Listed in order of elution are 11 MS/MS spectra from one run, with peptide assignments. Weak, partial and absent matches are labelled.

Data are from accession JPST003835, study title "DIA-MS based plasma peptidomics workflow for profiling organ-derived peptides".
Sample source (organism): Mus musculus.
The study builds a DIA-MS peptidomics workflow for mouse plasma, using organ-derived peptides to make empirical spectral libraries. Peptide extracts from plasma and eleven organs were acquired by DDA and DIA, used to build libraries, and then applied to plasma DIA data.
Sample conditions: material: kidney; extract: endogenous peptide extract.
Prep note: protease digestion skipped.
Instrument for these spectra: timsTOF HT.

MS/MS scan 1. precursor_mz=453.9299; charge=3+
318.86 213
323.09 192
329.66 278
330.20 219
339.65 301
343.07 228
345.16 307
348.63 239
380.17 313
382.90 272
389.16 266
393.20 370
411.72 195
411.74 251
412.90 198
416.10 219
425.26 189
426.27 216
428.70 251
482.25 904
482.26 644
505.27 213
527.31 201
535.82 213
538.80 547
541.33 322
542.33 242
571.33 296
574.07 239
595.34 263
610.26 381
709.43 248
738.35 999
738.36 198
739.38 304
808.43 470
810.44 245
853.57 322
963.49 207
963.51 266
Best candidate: AVLLPKKTESHH
Chance of being right: 0.99
Theoretical neutral mass: 1358.7670 Da
Matched peaks:
318.86 213 n/a
323.09 192 n/a
329.66 278 n/a
330.20 219 n/a
339.65 301 n/a
343.07 228 n/a
345.16 307 n/a
348.63 239 n/a
380.17 313 y3
382.90 272 n/a
389.16 266 n/a
393.20 370 n/a
411.72 195 n/a
411.74 251 n/a
412.90 198 n/a
416.10 219 n/a
425.26 189 n/a
426.27 216 n/a
428.70 251 n/a
482.25 904 n/a
482.26 644 y8^2
505.27 213 n/a
527.31 201 n/a
535.82 213 n/a
538.80 547 y9^2
541.33 322 n/a
542.33 242 n/a
571.33 296 n/a
574.07 239 n/a
595.34 263 y10^2
610.26 381 y5
709.43 248 n/a
738.35 999 y6
738.36 198 n/a
739.38 304 n/a
808.43 470 n/a
810.44 245 n/a
853.57 322 n/a
963.49 207 y8
963.51 266 n/a

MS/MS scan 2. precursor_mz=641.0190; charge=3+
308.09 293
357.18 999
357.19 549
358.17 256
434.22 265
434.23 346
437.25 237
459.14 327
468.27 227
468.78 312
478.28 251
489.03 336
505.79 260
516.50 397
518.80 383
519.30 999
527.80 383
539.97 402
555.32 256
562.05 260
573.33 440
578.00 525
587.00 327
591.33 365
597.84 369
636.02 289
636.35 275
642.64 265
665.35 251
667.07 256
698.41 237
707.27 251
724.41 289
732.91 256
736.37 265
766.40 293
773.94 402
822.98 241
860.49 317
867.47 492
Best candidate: NATRIPAKTTPSPKTPPGS
Chance of being right: 0.60
Matched peaks:
308.09 293 n/a
357.18 999 y4
357.19 549 n/a
358.17 256 n/a
434.22 265 n/a
434.23 346 y9^2
437.25 237 n/a
459.14 327 n/a
468.27 227 b9-H2O^2
468.78 312 n/a
478.28 251 n/a
489.03 336 n/a
505.79 260 n/a
516.50 397 n/a
518.80 383 b10-H2O^2
519.30 999 n/a
527.80 383 b10^2
539.97 402 n/a
555.32 256 n/a
562.05 260 n/a
573.33 440 n/a
578.00 525 n/a
587.00 327 n/a
591.33 365 n/a
597.84 369 n/a
636.02 289 n/a
636.35 275 b6-NH3
642.64 265 n/a
665.35 251 y7-H2O
667.07 256 n/a
698.41 237 n/a
707.27 251 n/a
724.41 289 b7
732.91 256 n/a
736.37 265 n/a
766.40 293 n/a
773.94 402 b15-H2O^2
822.98 241 n/a
860.49 317 n/a
867.47 492 y9

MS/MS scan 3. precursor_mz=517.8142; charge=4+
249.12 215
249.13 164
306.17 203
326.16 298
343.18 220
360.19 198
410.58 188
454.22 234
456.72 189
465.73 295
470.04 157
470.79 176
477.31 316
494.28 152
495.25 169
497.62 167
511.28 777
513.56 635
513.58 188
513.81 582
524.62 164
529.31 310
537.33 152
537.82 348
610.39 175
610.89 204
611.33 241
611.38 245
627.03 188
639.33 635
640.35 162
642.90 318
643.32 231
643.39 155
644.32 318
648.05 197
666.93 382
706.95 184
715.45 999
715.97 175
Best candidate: WRPAQPLKNRKIKASFK
Chance of being right: 0.90
Theoretical neutral mass: 2067.2218 Da
Matched peaks:
249.12 215 n/a
249.13 164 n/a
306.17 203 n/a
326.16 298 b2-NH3
343.18 220 b2
360.19 198 b6-NH3^2
410.58 188 n/a
454.22 234 n/a
456.72 189 n/a
465.73 295 n/a
470.04 157 n/a
470.79 176 n/a
477.31 316 y12^3
494.28 152 n/a
495.25 169 n/a
497.62 167 n/a
511.28 777 b4
513.56 635 prec-NH3^4
513.58 188 n/a
513.81 582 prec-NH3^4+i
524.62 164 n/a
529.31 310 n/a
537.33 152 y9-H2O^2
537.82 348 y9-NH3^2
610.39 175 y10^2
610.89 204 y10^2+i
611.33 241 n/a
611.38 245 n/a
627.03 188 n/a
639.33 635 b5
640.35 162 n/a
642.90 318 n/a
643.32 231 n/a
643.39 155 n/a
644.32 318 n/a
648.05 197 n/a
666.93 382 y11^2
706.95 184 n/a
715.45 999 y12^2
715.97 175 n/a

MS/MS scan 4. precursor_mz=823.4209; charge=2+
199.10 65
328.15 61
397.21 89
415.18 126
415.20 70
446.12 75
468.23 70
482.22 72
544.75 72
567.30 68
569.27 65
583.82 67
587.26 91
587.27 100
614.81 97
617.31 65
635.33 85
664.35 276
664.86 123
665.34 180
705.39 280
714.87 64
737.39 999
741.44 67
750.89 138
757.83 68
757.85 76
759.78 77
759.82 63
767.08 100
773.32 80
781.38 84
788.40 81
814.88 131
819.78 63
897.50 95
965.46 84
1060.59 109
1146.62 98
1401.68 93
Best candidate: ATPTESPEKPPPPAVQ
Chance of being right: 0.90
Theoretical neutral mass: 1644.8359 Da
Matched peaks:
199.10 65 n/a
328.15 61 n/a
397.21 89 y4-NH3
415.18 126 PTES internal
415.20 70 n/a
446.12 75 n/a
468.23 70 n/a
482.22 72 b5-H2O
544.75 72 n/a
567.30 68 n/a
569.27 65 n/a
583.82 67 n/a
587.26 91 n/a
587.27 100 b6
614.81 97 n/a
617.31 65 n/a
635.33 85 n/a
664.35 276 n/a
664.86 123 n/a
665.34 180 b13^2
705.39 280 y7
714.87 64 n/a
737.39 999 y14^2
741.44 67 n/a
750.89 138 n/a
757.83 68 n/a
757.85 76 n/a
759.78 77 n/a
759.82 63 n/a
767.08 100 n/a
773.32 80 n/a
781.38 84 n/a
788.40 81 n/a
814.88 131 n/a
819.78 63 n/a
897.50 95 n/a
965.46 84 n/a
1060.59 109 n/a
1146.62 98 y11
1401.68 93 n/a

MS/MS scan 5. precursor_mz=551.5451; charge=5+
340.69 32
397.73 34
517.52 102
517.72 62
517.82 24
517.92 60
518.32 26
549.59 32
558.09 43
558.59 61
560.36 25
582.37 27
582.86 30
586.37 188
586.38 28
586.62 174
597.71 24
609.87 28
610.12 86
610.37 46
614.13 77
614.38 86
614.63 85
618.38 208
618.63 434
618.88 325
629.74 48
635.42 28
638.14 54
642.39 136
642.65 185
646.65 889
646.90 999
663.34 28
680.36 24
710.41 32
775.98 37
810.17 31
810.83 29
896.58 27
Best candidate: GILQLQRKIKREQKLKIWYRR
Chance of being right: 0.60
Matched peaks:
340.69 32 y4^2
397.73 34 n/a
517.52 102 y19^5
517.72 62 y19^5+i
517.82 24 y7^2
517.92 60 y19^5+2i
518.32 26 y7^2+i
549.59 32 n/a
558.09 43 n/a
558.59 61 n/a
560.36 25 n/a
582.37 27 n/a
582.86 30 n/a
586.37 188 n/a
586.38 28 n/a
586.62 174 n/a
597.71 24 n/a
609.87 28 n/a
610.12 86 n/a
610.37 46 n/a
614.13 77 n/a
614.38 86 n/a
614.63 85 n/a
618.38 208 n/a
618.63 434 n/a
618.88 325 n/a
629.74 48 n/a
635.42 28 n/a
638.14 54 n/a
642.39 136 n/a
642.65 185 n/a
646.65 889 n/a
646.90 999 n/a
663.34 28 y4-NH3
680.36 24 y4
710.41 32 y10^2
775.98 37 n/a
810.17 31 n/a
810.83 29 n/a
896.58 27 n/a

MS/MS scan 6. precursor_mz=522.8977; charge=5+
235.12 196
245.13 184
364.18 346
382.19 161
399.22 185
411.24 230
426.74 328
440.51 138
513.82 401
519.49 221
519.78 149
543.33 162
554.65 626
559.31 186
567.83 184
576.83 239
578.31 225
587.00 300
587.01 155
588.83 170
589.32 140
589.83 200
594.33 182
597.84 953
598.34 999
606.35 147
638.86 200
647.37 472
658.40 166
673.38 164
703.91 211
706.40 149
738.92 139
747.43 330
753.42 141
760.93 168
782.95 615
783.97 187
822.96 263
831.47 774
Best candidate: HPFLTKAGPPASIVPLMRQHRTR
Chance of being right: 0.90
Theoretical neutral mass: 2609.4489 Da
Matched peaks:
235.12 196 b2
245.13 184 PF internal
364.18 346 b3-H2O
382.19 161 b3
399.22 185 n/a
411.24 230 n/a
426.74 328 b8^2
440.51 138 n/a
513.82 401 n/a
519.49 221 prec-NH3^5
519.78 149 n/a
543.33 162 n/a
554.65 626 y14^3
559.31 186 b11^2
567.83 184 n/a
576.83 239 n/a
578.31 225 b5-H2O
587.00 300 y15^3
587.01 155 n/a
588.83 170 y9-H2O^2
589.32 140 y9-NH3^2
589.83 200 n/a
594.33 182 n/a
597.84 953 y9^2
598.34 999 y9^2+i
606.35 147 n/a
638.86 200 y10-NH3^2
647.37 472 y10^2
658.40 166 n/a
673.38 164 n/a
703.91 211 y11^2
706.40 149 b6-H2O
738.92 139 y12-NH3^2
747.43 330 y12^2
753.42 141 n/a
760.93 168 n/a
782.95 615 y13^2
783.97 187 n/a
822.96 263 y14-NH3^2
831.47 774 y14^2

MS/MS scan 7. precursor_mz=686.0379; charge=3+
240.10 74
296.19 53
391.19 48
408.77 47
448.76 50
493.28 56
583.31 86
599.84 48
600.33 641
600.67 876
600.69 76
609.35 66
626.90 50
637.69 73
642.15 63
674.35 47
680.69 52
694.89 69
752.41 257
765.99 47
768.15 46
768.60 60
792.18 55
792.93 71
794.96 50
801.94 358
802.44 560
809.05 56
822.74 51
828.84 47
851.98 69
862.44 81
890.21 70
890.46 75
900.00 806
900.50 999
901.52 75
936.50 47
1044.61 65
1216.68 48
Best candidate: EQPVVDTATATEQAKQLVK
Chance of being right: 0.90
Theoretical neutral mass: 2055.0848 Da
Matched peaks:
240.10 74 b2-H2O
296.19 53 n/a
391.19 48 n/a
408.77 47 n/a
448.76 50 n/a
493.28 56 n/a
583.31 86 PVVDTA internal
599.84 48 y11-H2O^2
600.33 641 y11-NH3^2
600.67 876 n/a
600.69 76 n/a
609.35 66 n/a
626.90 50 n/a
637.69 73 n/a
642.15 63 n/a
674.35 47 n/a
680.69 52 n/a
694.89 69 y13^2
752.41 257 y14^2
765.99 47 n/a
768.15 46 n/a
768.60 60 n/a
792.18 55 n/a
792.93 71 y15-H2O^2
794.96 50 n/a
801.94 358 y15^2
802.44 560 y15^2+i
809.05 56 n/a
822.74 51 n/a
828.84 47 n/a
851.98 69 n/a
862.44 81 n/a
890.21 70 n/a
890.46 75 n/a
900.00 806 y17^2
900.50 999 y17^2+i
901.52 75 n/a
936.50 47 n/a
1044.61 65 y9
1216.68 48 y11

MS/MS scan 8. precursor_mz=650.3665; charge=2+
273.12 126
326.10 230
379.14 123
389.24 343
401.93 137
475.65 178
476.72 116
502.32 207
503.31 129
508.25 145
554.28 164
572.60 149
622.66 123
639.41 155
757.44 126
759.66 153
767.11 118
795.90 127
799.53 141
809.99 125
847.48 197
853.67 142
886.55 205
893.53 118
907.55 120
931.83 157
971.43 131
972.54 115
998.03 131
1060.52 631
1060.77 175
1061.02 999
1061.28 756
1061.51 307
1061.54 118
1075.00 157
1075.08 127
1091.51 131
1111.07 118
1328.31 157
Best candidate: NGGGGASALLIEKL
Chance of being right: 0.90
Theoretical neutral mass: 1298.7194 Da
Matched peaks:
273.12 126 n/a
326.10 230 b5-NH3
379.14 123 n/a
389.24 343 y3
401.93 137 n/a
475.65 178 n/a
476.72 116 n/a
502.32 207 y4
503.31 129 n/a
508.25 145 n/a
554.28 164 n/a
572.60 149 n/a
622.66 123 n/a
639.41 155 n/a
757.44 126 n/a
759.66 153 n/a
767.11 118 n/a
795.90 127 n/a
799.53 141 y7
809.99 125 n/a
847.48 197 n/a
853.67 142 n/a
886.55 205 y8
893.53 118 n/a
907.55 120 n/a
931.83 157 n/a
971.43 131 n/a
972.54 115 n/a
998.03 131 n/a
1060.52 631 n/a
1060.77 175 n/a
1061.02 999 n/a
1061.28 756 n/a
1061.51 307 n/a
1061.54 118 n/a
1075.00 157 n/a
1075.08 127 n/a
1091.51 131 n/a
1111.07 118 n/a
1328.31 157 n/a

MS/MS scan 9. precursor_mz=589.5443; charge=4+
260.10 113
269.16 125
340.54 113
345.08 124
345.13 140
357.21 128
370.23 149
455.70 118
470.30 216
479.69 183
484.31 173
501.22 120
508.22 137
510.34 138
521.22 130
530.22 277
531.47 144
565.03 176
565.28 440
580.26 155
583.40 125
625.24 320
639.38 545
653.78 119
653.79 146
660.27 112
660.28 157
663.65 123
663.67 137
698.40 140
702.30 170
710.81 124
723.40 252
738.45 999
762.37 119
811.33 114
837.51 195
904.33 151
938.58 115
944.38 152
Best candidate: VPMDGSHWFTMQTVVEKLLH
Chance of being right: 0.90
Theoretical neutral mass: 2354.1551 Da
Matched peaks:
260.10 113 n/a
269.16 125 y2
340.54 113 n/a
345.08 124 n/a
345.13 140 n/a
357.21 128 VEK internal
370.23 149 n/a
455.70 118 b8^2
470.30 216 VEKL internal
479.69 183 n/a
484.31 173 EKLL internal
501.22 120 n/a
508.22 137 FTMQ internal
510.34 138 y4
521.22 130 n/a
530.22 277 n/a
531.47 144 n/a
565.03 176 n/a
565.28 440 n/a
580.26 155 n/a
583.40 125 n/a
625.24 320 PMDGSH internal
639.38 545 y5
653.78 119 n/a
653.79 146 n/a
660.27 112 n/a
660.28 157 n/a
663.65 123 n/a
663.67 137 n/a
698.40 140 n/a
702.30 170 n/a
710.81 124 n/a
723.40 252 y12^2
738.45 999 y6
762.37 119 n/a
811.33 114 n/a
837.51 195 y7
904.33 151 n/a
938.58 115 y8
944.38 152 n/a

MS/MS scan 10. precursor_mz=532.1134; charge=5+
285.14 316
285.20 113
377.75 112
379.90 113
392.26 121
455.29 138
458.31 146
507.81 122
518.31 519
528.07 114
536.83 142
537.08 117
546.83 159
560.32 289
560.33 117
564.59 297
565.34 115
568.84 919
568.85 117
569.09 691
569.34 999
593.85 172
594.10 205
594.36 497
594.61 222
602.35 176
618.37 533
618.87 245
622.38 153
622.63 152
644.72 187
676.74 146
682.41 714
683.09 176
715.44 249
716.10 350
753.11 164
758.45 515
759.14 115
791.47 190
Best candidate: [+42.0106]-ELVEVLKRGVQQVTGHGGLRGLLR
Chance of being right: 0.90
Theoretical neutral mass: 2655.5297 Da
Matched peaks:
285.14 316 b2
285.20 113 n/a
377.75 112 n/a
379.90 113 n/a
392.26 121 n/a
455.29 138 n/a
458.31 146 y4
507.81 122 n/a
518.31 519 y10^2
528.07 114 n/a
536.83 142 n/a
537.08 117 n/a
546.83 159 n/a
560.32 289 b15^3
560.33 117 n/a
564.59 297 n/a
565.34 115 n/a
568.84 919 y11^2
568.85 117 n/a
569.09 691 n/a
569.34 999 y11^2+i
593.85 172 n/a
594.10 205 n/a
594.36 497 n/a
594.61 222 n/a
602.35 176 n/a
618.37 533 y12^2
618.87 245 n/a
622.38 153 n/a
622.63 152 n/a
644.72 187 y18^3
676.74 146 n/a
682.41 714 y13^2
683.09 176 n/a
715.44 249 y20^3
716.10 350 n/a
753.11 164 n/a
758.45 515 y21^3
759.14 115 n/a
791.47 190 y22^3

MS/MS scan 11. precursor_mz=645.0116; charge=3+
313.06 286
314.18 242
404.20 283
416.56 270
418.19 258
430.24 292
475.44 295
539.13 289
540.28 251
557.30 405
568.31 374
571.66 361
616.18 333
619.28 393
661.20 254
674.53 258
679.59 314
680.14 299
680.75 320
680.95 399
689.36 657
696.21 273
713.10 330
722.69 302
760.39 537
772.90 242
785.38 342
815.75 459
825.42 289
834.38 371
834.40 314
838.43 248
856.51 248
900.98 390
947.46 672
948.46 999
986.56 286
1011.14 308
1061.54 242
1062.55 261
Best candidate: [+42.0106]-MDFREILLIASKGQGVN
Chance of being right: 0.90
Theoretical neutral mass: 1932.0139 Da
Matched peaks:
313.06 286 n/a
314.18 242 KGQ internal
404.20 283 n/a
416.56 270 n/a
418.19 258 n/a
430.24 292 n/a
475.44 295 n/a
539.13 289 n/a
540.28 251 n/a
557.30 405 n/a
568.31 374 n/a
571.66 361 n/a
616.18 333 n/a
619.28 393 n/a
661.20 254 n/a
674.53 258 n/a
679.59 314 n/a
680.14 299 n/a
680.75 320 n/a
680.95 399 n/a
689.36 657 y7
696.21 273 n/a
713.10 330 n/a
722.69 302 n/a
760.39 537 y8
772.90 242 n/a
785.38 342 n/a
815.75 459 n/a
825.42 289 n/a
834.38 371 b6
834.40 314 n/a
838.43 248 n/a
856.51 248 n/a
900.98 390 b16^2
947.46 672 b7
948.46 999 n/a
986.56 286 y10
1011.14 308 n/a
1061.54 242 n/a
1062.55 261 n/a